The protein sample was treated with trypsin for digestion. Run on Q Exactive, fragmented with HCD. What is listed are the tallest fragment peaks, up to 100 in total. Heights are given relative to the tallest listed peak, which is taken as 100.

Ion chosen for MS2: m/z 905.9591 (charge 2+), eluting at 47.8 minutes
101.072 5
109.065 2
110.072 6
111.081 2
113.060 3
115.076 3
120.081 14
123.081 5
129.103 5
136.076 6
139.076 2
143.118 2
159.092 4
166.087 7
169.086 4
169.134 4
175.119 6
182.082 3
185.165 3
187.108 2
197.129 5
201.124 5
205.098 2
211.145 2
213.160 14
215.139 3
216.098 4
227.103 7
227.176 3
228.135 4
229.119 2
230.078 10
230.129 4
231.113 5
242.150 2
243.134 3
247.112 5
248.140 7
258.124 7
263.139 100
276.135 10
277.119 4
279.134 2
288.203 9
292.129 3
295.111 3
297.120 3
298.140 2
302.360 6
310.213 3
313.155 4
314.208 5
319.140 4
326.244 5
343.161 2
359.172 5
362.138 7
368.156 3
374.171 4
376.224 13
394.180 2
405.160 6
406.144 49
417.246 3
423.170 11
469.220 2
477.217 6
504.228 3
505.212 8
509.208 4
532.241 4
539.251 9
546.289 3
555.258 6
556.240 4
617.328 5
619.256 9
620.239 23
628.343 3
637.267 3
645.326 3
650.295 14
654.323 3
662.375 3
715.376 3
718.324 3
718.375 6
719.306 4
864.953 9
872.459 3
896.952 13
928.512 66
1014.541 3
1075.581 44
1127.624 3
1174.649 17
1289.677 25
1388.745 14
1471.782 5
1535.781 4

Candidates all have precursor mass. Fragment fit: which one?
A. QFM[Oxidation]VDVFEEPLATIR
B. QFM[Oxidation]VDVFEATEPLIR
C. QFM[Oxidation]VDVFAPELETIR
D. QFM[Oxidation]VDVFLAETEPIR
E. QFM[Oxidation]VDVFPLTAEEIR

E fits best. The matched b and y ions number 11 for A, 11 for B, 11 for C, 11 for D and 15 for E.

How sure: almost certain
Peak assignments: y8 (928.512) | b3-NH3 (406.144) | y9 (1075.581) | y11 (1289.677) | b5-NH3 (620.239) | y10 (1174.649) | y12 (1388.745) | immonium F (120.081) | precursor-H2O^2 (896.952) | b3 (423.170) | b2 (276.135) | b5-H2O (619.256) | y2 (288.203) | b4-NH3 (505.212) | b2-H2O (258.124) | a2 (248.140) | int M[Oxidation]VD (362.138) | y1 (175.119) | b3-H2O (405.160) | y6 (718.375) | y13-CH4SO (1471.782) | int M[Oxidation]V (247.112) | int LT-H2O (197.129) | y5 (617.328) | a1 (101.072) | b3-CH4SO (359.172) | int FM[Oxidation]VD (509.208) | y13 (1535.781) | b6-NH3 (719.306) | b5 (637.267) | b4-H2O (504.228) | y3 (417.246) | int EI (243.134) | int FM[Oxidation] (295.111) | b6-H2O (718.324) | y4 (546.289) | int LT (215.139) | int PL (211.145) | int FM[Oxidation]V (394.180)